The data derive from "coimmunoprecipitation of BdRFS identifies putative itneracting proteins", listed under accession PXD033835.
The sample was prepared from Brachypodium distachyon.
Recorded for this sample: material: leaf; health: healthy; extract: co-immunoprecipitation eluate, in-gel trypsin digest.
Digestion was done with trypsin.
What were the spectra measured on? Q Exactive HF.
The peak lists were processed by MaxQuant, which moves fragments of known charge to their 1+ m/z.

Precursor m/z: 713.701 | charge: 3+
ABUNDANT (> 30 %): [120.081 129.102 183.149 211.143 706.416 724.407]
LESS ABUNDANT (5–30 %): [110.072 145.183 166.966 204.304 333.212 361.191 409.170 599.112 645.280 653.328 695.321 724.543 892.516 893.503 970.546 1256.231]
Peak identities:
m/z 333.212: y3 +SVK
m/z 706.416: y6 +LM[Oxidation]L
m/z 892.516: y8 +SV
m/z 645.280: b5
m/z 129.102: y1-H2O
m/z 120.081: Imm-F
Leading candidate: KEEEEFSTGPLSVLM[Oxidation]LSVK (confidence 0.60)